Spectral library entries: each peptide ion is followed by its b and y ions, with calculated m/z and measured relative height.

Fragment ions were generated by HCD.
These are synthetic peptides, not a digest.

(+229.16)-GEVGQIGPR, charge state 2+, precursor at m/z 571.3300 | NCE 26
175.12 37 y(1)
272.17 12 y(2)
287.19 8 b(1)
329.19 24 y(3)
416.23 57 b(2)
442.28 13 y(4)
515.30 25 b(3)
570.34 21 y(5)
627.36 25 y(6)
700.38 67 b(5)
726.43 59 y(7)
813.47 100 b(6)
870.49 72 b(7)
967.54 16 b(8)

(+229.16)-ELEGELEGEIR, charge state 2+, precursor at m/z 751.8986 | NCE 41
175.12 100 y(1)
288.20 89 y(2)
359.21 75 b(1)
417.25 2 y(3)
472.30 25 b(2)
474.27 43 y(4)
601.34 30 b(3)
603.31 5 y(5)
658.36 25 b(4)
716.39 18 y(6)
787.40 81 b(5)
900.49 20 b(6)
902.46 27 y(8)
1029.53 11 b(7)
1031.50 12 y(9)
1086.55 11 b(8)
1144.58 17 y(10)
1215.59 6 b(9)
1328.68 11 b(10)

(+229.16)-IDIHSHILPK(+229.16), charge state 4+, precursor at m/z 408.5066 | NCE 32
237.17 31 y(2)(2+)
311.51 3 b(6)(3+)
343.25 2 b(1)
354.72 6 b(4)(2+)
376.28 33 y(1)
398.23 8 b(5)(2+)
458.28 27 b(2)
466.76 44 b(6)(2+)
473.33 100 y(2)
523.30 9 b(7)(2+)
571.37 8 b(3)
586.41 2 y(3)
708.42 16 b(4)
795.46 19 b(5)
932.52 1 b(6)

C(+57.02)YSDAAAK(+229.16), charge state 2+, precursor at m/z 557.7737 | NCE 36
324.10 23 b(2)
376.28 56 y(1)
411.13 10 b(3)
447.31 100 y(2)
518.35 75 y(3)
526.16 9 b(4)
589.39 51 y(4)
704.41 28 y(5)
791.45 74 y(6)

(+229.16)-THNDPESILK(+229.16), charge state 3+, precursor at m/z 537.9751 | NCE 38
234.64 8 b(2)(2+)
291.66 20 b(3)(2+)
331.22 7 b(1)
349.18 100 b(4)(2+)
376.28 49 y(1)
397.70 9 b(5)(2+)
458.29 3 y(6)(2+)
462.22 10 b(6)(2+)
468.28 21 b(2)
489.36 70 y(2)
505.74 7 b(7)(2+)
582.32 11 b(3)
602.44 16 y(3)
689.48 36 y(4)
697.35 53 b(4)
818.52 7 y(5)
915.57 8 y(6)
923.44 2 b(6)
1010.47 1 b(7)

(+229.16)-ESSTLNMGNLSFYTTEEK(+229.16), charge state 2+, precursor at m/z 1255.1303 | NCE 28
359.21 48 b(1)
376.28 74 y(1)
446.24 26 b(2)
505.32 58 y(2)
533.28 19 b(3)
634.32 42 b(4)
735.41 32 y(4)
747.41 84 b(5)
836.46 55 y(5)
861.45 58 b(6)
992.49 61 b(7)
999.52 58 y(6)
1049.51 19 b(8)
1163.56 32 b(9)
1233.62 100 y(8)
1276.64 68 b(10)
1346.70 35 y(9)
1363.67 35 b(11)
1460.75 19 y(10)
1510.74 16 b(12)
1517.77 61 y(11)
1648.81 26 y(12)
1762.85 19 y(13)

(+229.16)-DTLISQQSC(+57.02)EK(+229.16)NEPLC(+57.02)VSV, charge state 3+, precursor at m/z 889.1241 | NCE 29
205.12 14 y(2)
304.19 2 y(3)
345.20 11 b(1)
464.22 5 y(4)
559.33 15 b(3)
672.41 30 b(4)
674.35 14 y(6)
759.45 9 b(5)
874.97 23 b(11)(2+)
887.50 10 b(6)
931.99 19 b(12)(2+)
996.51 100 b(13)(2+)
1015.56 7 b(7)
1045.04 6 b(14)(2+)
1101.58 26 b(15)(2+)
1102.59 15 b(8)
1181.59 14 b(16)(2+)
1231.13 5 b(17)(2+)

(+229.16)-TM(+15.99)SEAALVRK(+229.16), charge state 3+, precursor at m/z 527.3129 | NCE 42
266.69 3 y(2)(2+)
316.23 7 y(3)(2+)
331.22 28 b(1)
372.77 3 y(4)(2+)
376.28 100 y(1)
408.29 10 y(5)(2+)
443.81 90 y(6)(2+)
478.25 7 b(2)
508.33 38 y(7)(2+)
532.38 7 y(2)
551.84 34 y(8)(2+)
565.29 3 b(3)
625.36 3 y(9)(2+)
631.45 3 y(3)
694.33 10 b(4)
744.53 7 y(4)
765.37 17 b(5)
815.57 7 y(5)
836.40 17 b(6)
1102.68 7 y(8)

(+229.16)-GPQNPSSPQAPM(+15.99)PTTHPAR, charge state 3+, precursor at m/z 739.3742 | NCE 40
172.11 2 y(3)(2+)
175.12 19 y(1)
246.16 2 y(2)
287.19 15 b(1)
291.16 2 y(5)(2+)
341.69 2 y(6)(2+)
343.21 24 y(3)
384.24 2 b(2)
390.21 8 y(7)(2+)
480.27 16 y(4)
512.30 38 b(3)
581.32 14 y(5)
626.35 100 b(4)
682.36 5 y(6)
723.40 5 b(5)
779.42 74 y(7)
810.43 22 b(6)
897.46 35 b(7)
1023.50 13 y(9)
1122.57 15 b(9)
1193.61 5 b(10)
1319.65 3 y(12)

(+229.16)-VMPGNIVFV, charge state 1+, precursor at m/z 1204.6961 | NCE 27
329.24 27 b(1)
460.28 94 b(2)
557.33 3 b(3)
614.35 11 b(4)
728.40 41 b(5)
745.42 53 y(7)
841.48 80 b(6)
876.46 30 y(8)
940.55 100 b(7)
1087.62 52 b(8)

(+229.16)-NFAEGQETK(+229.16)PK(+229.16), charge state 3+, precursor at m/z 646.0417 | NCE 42
344.21 45 b(1)
376.28 18 y(1)
415.80 5 y(3)(2+)
466.32 13 y(4)(2+)
473.33 100 y(2)
491.28 26 b(2)
530.84 3 y(5)(2+)
562.32 20 b(3)
594.87 1 y(6)(2+)
623.38 9 y(7)(2+)
687.90 4 y(8)(2+)
691.36 18 b(4)
723.42 5 y(9)(2+)
732.40 7 b(9)(2+)
748.38 7 b(5)
796.96 4 y(10)(2+)
830.59 2 y(3)
876.44 9 b(6)
931.63 3 y(4)
1005.48 7 b(7)
1060.68 2 y(5)
1106.53 5 b(8)
1245.76 2 y(7)

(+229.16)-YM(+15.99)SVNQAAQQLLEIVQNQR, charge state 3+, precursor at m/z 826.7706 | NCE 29
175.12 18 y(1)
303.18 8 y(2)
417.22 36 y(3)
540.27 9 b(2)
545.28 51 y(4)
627.30 12 b(3)
644.35 72 y(5)
726.37 44 b(4)
757.43 61 y(6)
840.41 23 b(5)
886.47 91 y(7)
968.47 32 b(6)
999.56 100 y(8)
1039.51 51 b(7)
1110.55 71 b(8)
1112.64 50 y(9)
1238.60 25 b(9)
1240.70 30 y(10)
1366.66 11 b(10)
1368.76 18 y(11)
1439.80 7 y(12)
1479.75 4 b(11)